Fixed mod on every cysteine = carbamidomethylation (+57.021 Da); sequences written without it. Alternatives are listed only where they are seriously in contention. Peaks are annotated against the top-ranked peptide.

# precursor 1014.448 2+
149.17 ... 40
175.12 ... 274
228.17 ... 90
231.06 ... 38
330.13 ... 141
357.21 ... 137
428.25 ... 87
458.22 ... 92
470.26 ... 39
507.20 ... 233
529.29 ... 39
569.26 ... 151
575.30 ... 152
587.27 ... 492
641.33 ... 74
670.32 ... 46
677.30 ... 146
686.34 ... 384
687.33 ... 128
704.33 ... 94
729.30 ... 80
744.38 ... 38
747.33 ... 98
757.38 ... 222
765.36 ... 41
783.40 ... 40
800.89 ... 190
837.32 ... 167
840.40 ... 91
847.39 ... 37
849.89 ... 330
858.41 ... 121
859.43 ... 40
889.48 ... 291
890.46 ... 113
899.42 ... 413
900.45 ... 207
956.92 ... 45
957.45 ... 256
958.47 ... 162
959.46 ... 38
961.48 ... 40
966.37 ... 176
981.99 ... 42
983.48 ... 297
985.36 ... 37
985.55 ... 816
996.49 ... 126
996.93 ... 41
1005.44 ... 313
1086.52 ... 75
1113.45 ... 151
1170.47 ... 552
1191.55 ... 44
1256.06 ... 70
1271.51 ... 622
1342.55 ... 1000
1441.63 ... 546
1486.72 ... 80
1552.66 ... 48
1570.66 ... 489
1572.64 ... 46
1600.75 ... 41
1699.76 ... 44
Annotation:
* 175.12 = y1 +R
* 507.20 = y4 +GCD
* 677.30 = y6 +GI
* 837.32 = y7 +C
* 966.37 = y8 +E
* 1113.45 = y9 +F
* 1170.47 = y10 +G
* 1271.51 = y11 +T
* 1342.55 = y12 +A
* 1441.63 = y13 +V
* 1570.66 = y14 +E
* 849.89 = y15^2 +K
* 899.42 = y16^2 +V
* 956.92 = y17^2 +D
* 231.06 = b2 +DD
* 330.13 = b3 +V
* 458.22 = b4 +K
* 587.27 = b5 +E
* 686.34 = b6 +V
* 757.38 = b7 +A
* 858.41 = b8 +T
* 1191.55 = b11 +GFE
* 1552.66 = y14-H2O
* 569.26 = b5-H2O
* 840.40 = b8-H2O
* 1005.44 = precursor-H2O^2
* 228.17 = internal-VK
* 357.21 = internal-VKE
* 428.25 = internal-KEVA
Sequence: DDVKEVATGFECGIGCDR - almost certain, 99%
Molecular formula: C82H130N24O32S2 | Calculated monoisotopic mass: 2026.8724 Da | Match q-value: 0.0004 | Precursor neutral mass: 2026.881 Da

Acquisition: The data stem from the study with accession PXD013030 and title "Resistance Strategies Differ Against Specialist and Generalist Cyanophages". Experimental condition: organism: Synechococcus; treatment: cyanophage infection. Proteolytic enzyme: trypsin. Instrument used: Q Exactive. Fragmentation used: HCD.